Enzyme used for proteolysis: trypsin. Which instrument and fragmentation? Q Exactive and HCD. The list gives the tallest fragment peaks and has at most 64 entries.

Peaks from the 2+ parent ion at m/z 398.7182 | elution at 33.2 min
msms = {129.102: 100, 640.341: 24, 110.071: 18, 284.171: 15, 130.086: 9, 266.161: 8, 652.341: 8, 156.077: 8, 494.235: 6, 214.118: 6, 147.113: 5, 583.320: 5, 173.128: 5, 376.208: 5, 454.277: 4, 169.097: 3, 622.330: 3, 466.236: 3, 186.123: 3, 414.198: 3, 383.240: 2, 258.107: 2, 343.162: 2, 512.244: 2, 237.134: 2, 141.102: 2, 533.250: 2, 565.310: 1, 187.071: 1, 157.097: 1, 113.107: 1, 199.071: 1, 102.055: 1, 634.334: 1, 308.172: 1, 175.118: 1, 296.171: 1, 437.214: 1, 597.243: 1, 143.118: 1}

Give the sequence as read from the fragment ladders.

The precursor has m/z 398.7182 and charge 2+, which gives a neutral mass of 795.422 Da.

Reading the y ions from the C-terminus, with water plus a proton (19.018) as the start:
y1 147.113: +128.095 = K
y2 284.171: +137.058 = H
y3 383.240: +99.069 = V
y4 454.277: +71.037 = A
y5 583.320: +129.043 = E
y6 640.341: +57.021 = G
End of the y ladder to MH+: 156.09 = V with the terminal +57.02

b series, N-terminal end first, starting from the mass of a proton (1.007):
b1 157.097: +156.090 = V with the terminal +57.02
b2 214.118: +57.021 = G
b3 343.162: +129.044 = E
b4 414.198: +71.036 = A
Subtracting water and the last b ion from MH+: 364.22 = residues not identified by this step

The match is the peptide (+57.02)-VGEAVHK. Its calculated mass is 795.424 Da.

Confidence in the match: 85%
Assigned peaks:
147.11 y1
284.17 y2
383.24 y3
454.28 y4
583.32 y5
640.34 y6
157.10 b1
214.12 b2
343.16 b3
414.20 b4
130.09 y1-17
266.16 y2-18
565.31 y5-18
622.33 y6-18
129.10 a1
186.12 a2
187.07 internal GE
237.13 internal VH
258.11 internal GEA
308.17 internal AVH
437.21 internal EAVH
102.06 immonium E
110.07 immonium H